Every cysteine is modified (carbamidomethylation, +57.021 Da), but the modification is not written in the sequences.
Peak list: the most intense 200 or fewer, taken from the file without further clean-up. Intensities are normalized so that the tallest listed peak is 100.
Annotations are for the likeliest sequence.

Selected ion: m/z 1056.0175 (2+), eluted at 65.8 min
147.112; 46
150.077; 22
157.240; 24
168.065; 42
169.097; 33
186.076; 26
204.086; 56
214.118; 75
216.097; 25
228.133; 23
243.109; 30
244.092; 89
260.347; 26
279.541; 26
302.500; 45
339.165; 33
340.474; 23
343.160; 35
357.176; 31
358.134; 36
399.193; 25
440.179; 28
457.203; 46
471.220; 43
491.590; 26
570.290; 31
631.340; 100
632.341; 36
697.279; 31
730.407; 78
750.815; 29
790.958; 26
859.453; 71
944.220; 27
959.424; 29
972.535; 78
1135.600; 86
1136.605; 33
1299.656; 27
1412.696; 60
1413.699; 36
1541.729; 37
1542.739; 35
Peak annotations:
147.112,y1
214.118,b2
216.097,int NE-CO
228.133,int NL
243.109,int NQ
244.092,int NE
339.165,int ENL-H2O
343.160,b3
357.176,int ENL
358.134,int NEN
440.179,b4-NH3
457.203,b4
471.220,int NENL
570.290,b5
631.340,y5
632.341,y5 iso1
730.407,y6
859.453,y7
972.535,y8
1135.600,y9
1136.605,y9 iso1
1412.696,y11
1413.699,y11 iso1
Peptide matches:
#1 VNENLENYYLEVNQLEK (99%)
Modified residues: none
Chemical formula: C93H143N23O33
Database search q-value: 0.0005
Neutral mass: 2110.020 Da
Peptide ends: one end was not made by the enzyme

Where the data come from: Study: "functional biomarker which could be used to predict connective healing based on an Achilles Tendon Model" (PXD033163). The sample comes from Homo sapiens. Peptides were produced with trypsin as the protease. Dissociation method: HCD.